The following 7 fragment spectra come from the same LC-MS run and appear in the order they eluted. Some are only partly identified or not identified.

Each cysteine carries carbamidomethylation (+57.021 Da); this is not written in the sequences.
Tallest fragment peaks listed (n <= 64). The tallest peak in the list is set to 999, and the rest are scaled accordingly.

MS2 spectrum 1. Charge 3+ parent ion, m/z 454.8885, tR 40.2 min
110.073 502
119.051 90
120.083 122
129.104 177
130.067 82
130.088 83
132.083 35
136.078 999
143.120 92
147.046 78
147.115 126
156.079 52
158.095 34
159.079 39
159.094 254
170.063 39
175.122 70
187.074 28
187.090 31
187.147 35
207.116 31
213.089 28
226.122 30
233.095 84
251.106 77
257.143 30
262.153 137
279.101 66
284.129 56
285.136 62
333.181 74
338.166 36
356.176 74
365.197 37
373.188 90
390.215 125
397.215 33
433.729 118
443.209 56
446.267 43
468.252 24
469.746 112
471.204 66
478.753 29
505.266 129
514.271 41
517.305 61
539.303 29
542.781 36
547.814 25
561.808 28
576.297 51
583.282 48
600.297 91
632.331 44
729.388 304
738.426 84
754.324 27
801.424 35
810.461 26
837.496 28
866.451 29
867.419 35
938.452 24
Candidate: YDAFHPDALADK, probability 99%
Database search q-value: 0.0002 | Neutral mass: 1361.644 Da | Stretches of unproven order: A3-F4, A10-D11
Explained peaks:
110.07: imm(H)
120.08: imm(F)
129.10: y1-H2O
130.09: y1-NH3
136.08: imm(Y)
147.12: y1
159.08: internal DA-CO
187.07: internal DA
213.09: internal PD
251.11: a2
257.14: internal FH-CO
279.10: b2
284.13: internal PDA
285.14: internal FH
333.18: y3
356.18: internal AFH
365.20: y7²⁺
397.22: internal PDAL
433.73: y8²⁺
446.27: y4
468.25: internal PDALA
471.20: internal DAFH
517.31: y5
542.78: y10²⁺
583.28: internal PDALAD
600.30: y11²⁺
632.33: y6
729.39: y7
866.45: y8

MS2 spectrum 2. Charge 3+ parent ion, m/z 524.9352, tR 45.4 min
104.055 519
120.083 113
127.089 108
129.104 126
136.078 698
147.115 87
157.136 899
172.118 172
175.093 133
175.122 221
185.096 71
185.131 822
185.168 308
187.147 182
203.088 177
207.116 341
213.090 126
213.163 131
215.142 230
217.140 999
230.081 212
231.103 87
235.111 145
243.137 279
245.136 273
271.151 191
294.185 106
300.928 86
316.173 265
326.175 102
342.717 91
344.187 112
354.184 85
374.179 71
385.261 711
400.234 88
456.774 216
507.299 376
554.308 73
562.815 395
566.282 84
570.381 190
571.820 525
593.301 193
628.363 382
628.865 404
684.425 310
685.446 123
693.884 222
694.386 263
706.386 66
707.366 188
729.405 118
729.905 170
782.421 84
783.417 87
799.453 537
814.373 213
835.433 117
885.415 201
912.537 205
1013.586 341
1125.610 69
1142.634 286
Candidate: DNVINAYEHAVAEK, probability 60%
Neutral mass: 1571.784 Da
Explained peaks:
136.08: imm(Y)
147.12: y1
230.08: b2
566.28: y10²⁺

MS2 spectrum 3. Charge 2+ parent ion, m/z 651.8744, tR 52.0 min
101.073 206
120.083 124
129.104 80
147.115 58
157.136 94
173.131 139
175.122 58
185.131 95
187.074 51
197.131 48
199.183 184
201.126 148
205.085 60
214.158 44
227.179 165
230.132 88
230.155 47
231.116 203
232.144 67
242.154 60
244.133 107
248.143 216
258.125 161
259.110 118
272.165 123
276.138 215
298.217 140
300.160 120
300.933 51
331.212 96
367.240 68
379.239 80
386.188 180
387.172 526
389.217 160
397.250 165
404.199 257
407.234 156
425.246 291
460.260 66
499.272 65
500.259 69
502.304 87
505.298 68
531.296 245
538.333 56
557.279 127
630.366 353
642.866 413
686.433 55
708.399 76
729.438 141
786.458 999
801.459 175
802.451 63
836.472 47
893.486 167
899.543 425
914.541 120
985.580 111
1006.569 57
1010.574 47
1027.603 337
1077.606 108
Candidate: QFQIGVVAEVGR, probability 99%
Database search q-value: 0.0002 | Neutral mass: 1301.734 Da | Stretches of unproven order: Q1-F2
Explained peaks:
101.07: a1
120.08: imm(F)
175.12: y1
214.16: internal QI-CO
232.14: y2
242.15: internal QI
248.14: a2
258.13: b2-H2O
259.11: b2-NH3
276.14: b2
300.16: internal VAE
331.21: y3
386.19: b3-H2O
387.17: b3-NH3
404.20: b3
460.26: y4
499.27: b4-H2O
500.26: b4-NH3
505.30: y10-H2O²⁺
531.30: y5
557.28: b5-NH3
630.37: y6
642.87: prec-H2O²⁺
729.44: y7
786.46: y8
899.54: y9
1010.57: y10-NH3
1027.60: y10

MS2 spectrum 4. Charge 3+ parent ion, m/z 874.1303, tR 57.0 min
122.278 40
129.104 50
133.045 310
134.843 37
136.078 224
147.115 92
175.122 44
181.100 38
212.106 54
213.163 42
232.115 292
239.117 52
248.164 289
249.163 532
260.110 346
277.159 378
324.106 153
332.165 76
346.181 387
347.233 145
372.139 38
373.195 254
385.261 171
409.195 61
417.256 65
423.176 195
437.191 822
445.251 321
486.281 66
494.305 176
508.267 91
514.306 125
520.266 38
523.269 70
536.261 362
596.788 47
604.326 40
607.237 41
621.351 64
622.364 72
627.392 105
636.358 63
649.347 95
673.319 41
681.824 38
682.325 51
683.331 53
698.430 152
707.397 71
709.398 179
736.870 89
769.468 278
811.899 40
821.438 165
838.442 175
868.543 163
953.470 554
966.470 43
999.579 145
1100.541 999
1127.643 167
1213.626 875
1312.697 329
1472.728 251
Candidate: THNGIIANPNCSTIQMVAALEPIR, probability 90%
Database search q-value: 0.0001 | Neutral mass: 2619.369 Da | Stretches of unproven order: T1-H2, N3-I5, P9-C11, S12-I14, P22-I23
Explained peaks:
133.05: imm(C(cam))
175.12: y1
239.12: b2
385.26: y3
514.31: y4
523.27: b5
596.79: b11²⁺
627.39: y5
636.36: b6
681.82: b13-H2O²⁺
682.33: b13-H2O²⁺ M+1
698.43: y6
707.40: b7
769.47: y7
821.44: b8
868.54: y8
953.47: b18-NH3²⁺
999.58: y9
1127.64: y10

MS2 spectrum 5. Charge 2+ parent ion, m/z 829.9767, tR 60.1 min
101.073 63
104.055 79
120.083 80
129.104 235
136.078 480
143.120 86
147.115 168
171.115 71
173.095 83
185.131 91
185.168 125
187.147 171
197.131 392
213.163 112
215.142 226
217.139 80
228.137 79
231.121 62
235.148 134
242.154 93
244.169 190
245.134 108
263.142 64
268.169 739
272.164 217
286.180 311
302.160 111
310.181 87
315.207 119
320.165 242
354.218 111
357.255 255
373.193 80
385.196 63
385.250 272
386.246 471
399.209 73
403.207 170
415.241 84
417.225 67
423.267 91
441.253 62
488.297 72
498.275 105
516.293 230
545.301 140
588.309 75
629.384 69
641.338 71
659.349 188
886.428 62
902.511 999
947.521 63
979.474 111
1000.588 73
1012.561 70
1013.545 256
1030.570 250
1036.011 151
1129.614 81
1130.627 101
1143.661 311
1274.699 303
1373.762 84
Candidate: ITAVMLQPFLTEAPK, probability 99%
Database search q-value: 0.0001 | Neutral mass: 1657.939 Da | Stretches of unproven order: I1-T2, P8-L10, T11-E12
Explained peaks:
101.07: imm(Q)
104.06: imm(M)
120.08: imm(F)
129.10: y1-H2O
143.12: internal AV-CO
147.12: y1
171.12: internal AV
173.10: internal TA
187.15: a2
197.13: b2-H2O
215.14: b2
217.14: internal ML-CO
231.12: internal VM
242.15: internal LQ
244.17: y2
245.13: internal ML
268.17: b3-H2O
272.16: internal TAV
286.18: b3
302.16: internal AVM
315.21: y3
357.26: a4
373.19: internal MLQ
385.25: b4
403.21: internal TAVM
415.24: internal AVML
488.30: a5
516.29: b5
545.30: y5
588.31: internal PFLTE
629.38: b6
659.35: internal PFLTEA
902.51: y8
1012.56: y9-H2O
1013.55: y9-NH3
1030.57: y9
1143.66: y10
1274.70: y11
1373.76: y12

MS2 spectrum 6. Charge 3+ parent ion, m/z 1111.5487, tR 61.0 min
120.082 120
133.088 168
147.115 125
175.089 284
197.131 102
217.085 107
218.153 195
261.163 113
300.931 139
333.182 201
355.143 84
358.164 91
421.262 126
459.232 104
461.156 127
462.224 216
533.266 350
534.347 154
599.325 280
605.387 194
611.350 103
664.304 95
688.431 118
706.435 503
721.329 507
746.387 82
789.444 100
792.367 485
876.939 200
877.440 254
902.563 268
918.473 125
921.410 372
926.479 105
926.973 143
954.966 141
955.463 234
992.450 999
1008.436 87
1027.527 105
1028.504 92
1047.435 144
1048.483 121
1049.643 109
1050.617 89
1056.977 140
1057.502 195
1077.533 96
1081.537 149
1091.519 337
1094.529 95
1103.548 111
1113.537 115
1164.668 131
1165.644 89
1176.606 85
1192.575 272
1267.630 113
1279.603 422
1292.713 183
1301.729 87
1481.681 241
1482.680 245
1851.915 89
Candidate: LGIHIATPVFDGASEEDVW[+15.9949]STVAEAGMAEDAK, probability 90%
Neutral mass: 3331.624 Da | Stretches of unproven order: L1-H4, P8-V9, F10-D11, G12-A13, S14-D17
Explained peaks:
120.08: imm(F)
147.12: y1
197.13: internal PV
217.09: internal SE
218.15: y2
333.18: y3
421.26: b4
459.23: internal PVFD
461.16: internal SEED
462.22: y4
533.27: y5
534.35: b5
605.39: b6
664.30: y6
706.44: b7
721.33: y7
792.37: y8
876.94: b17²⁺
877.44: b17²⁺ M+1
902.56: b9
921.41: y9
926.48: b18²⁺
926.97: b18²⁺ M+1
992.45: y10
1091.52: y11
1164.67: b11
1192.58: y12
1279.60: y13
1292.71: b13
1481.68: y14
1482.68: y14 M+1

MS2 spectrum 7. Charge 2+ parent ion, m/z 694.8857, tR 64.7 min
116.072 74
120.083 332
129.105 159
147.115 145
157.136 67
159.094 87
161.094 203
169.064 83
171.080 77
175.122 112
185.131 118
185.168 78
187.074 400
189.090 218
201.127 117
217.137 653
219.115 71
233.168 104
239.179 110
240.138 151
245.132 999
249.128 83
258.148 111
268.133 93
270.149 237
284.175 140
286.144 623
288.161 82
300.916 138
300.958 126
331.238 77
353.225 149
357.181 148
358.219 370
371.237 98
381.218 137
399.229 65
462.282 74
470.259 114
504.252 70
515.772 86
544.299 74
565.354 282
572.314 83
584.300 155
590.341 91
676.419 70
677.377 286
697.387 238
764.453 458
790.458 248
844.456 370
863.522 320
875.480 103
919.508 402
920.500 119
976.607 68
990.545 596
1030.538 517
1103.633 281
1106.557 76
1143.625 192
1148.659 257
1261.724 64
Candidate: EGVIAELSQMLAK, probability 99%
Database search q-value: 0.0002 | Neutral mass: 1387.757 Da | Stretches of unproven order: E1-G2, L11-A12
Explained peaks:
129.11: y1-H2O
147.12: y1
169.06: b2-H2O
187.07: b2
201.13: y2-NH3
258.15: a3
268.13: b3-H2O
286.14: b3
331.24: y3
371.24: a4
381.22: b4-H2O
399.23: b4
462.28: y4
590.34: y5
677.38: y6
790.46: y7
919.51: y8
990.55: y9
1103.63: y10

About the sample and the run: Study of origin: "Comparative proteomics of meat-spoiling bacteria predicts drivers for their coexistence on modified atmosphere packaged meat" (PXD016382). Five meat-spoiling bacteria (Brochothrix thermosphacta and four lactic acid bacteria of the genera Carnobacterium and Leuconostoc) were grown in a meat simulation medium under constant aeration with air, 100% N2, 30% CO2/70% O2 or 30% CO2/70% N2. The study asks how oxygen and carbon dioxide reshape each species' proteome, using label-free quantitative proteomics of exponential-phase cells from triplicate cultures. The sample: material: bacterial cells; medium: meat simulation medium; time: exponential growth phase. The digesting enzyme was trypsin. The spectra come from Q Exactive HF-X, and fragmentation was by HCD.